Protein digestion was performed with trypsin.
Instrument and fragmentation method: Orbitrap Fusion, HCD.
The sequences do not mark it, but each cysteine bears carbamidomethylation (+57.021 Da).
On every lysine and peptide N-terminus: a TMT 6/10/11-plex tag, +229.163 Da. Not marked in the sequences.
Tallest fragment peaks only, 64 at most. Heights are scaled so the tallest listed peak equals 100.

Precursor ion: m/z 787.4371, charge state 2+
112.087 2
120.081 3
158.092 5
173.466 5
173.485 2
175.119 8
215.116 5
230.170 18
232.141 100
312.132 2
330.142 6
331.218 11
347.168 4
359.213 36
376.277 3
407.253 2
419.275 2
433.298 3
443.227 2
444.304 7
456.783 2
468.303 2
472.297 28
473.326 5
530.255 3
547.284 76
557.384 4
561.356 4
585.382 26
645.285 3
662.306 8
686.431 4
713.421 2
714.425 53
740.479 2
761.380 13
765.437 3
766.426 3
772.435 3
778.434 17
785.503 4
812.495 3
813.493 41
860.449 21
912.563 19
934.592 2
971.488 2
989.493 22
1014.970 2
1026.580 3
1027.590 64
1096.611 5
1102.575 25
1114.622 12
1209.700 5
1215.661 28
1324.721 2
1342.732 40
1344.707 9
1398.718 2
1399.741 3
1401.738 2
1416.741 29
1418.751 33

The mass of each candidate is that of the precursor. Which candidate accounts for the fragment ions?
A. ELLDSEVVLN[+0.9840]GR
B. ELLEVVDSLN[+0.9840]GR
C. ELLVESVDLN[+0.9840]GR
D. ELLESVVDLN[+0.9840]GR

(B)
b and y ions that find a matching peak: 12 for A, 20 for B, 14 for C and 14 for D.

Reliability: confident, 99%
Marked peaks:
112.087,imm. R-NH3
158.092,y1-NH3
175.119,y1
215.116,y2-NH3
230.170,cleaved tag
232.141,y2
330.142,y3-NH3
331.218,a1
347.168,y3
359.213,b1
443.227,y4-NH3
444.304,a2
472.297,b2
530.255,y5-NH3
547.284,y5
557.384,a3
585.382,b3
645.285,y6-NH3
662.306,y6
686.431,a4
714.425,b4
761.380,y7
778.434,precursor-H2O++
785.503,a5
813.493,b5
860.449,y8
912.563,b6
971.488,y9-H2O
989.493,y9
1027.590,b7
1096.611,b8-H2O
1102.575,y10
1114.622,b8
1209.700,b9-H2O
1215.661,y11
1324.721,b10-H2O
1342.732,b10
1399.741,b11